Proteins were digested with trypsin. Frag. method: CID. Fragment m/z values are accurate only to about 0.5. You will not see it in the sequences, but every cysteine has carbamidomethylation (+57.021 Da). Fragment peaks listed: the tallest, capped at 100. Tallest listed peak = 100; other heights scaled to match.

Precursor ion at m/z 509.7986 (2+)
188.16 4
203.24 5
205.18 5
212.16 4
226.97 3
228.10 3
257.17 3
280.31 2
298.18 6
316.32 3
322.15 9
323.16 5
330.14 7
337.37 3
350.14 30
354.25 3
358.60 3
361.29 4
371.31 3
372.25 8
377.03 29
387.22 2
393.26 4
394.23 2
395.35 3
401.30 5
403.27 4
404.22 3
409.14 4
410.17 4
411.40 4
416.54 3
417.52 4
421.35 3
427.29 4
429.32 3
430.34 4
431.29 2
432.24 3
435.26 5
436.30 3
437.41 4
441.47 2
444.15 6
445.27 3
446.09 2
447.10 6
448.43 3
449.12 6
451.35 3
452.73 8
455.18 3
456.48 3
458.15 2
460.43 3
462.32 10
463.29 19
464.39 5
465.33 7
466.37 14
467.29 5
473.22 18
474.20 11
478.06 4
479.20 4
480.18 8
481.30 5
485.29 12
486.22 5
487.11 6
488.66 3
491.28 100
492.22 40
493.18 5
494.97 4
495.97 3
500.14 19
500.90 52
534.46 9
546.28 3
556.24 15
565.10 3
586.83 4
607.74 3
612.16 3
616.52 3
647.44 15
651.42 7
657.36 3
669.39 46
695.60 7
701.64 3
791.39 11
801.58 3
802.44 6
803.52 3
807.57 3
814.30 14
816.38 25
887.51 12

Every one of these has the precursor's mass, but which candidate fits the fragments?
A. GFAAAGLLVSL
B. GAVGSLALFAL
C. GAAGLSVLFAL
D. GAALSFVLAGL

Answer: B (GAVGSLALFAL). Match counts for b and y ions: 5 for A, 13 for B, 8 for C and 1 for D.

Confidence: 0.99
Fragment annotation:
203.24  y2
228.10  b3
257.17  a4
350.14  y3
354.25  b5-H2O
372.25  b5
463.29  y4
464.39  y4+i
485.29  b6
486.22  b6+i
500.90  precursor-H2O^2
534.46  y5
556.24  b7
647.44  y6
651.42  b8-H2O
669.39  b8
791.39  y8
816.38  b9
887.51  b10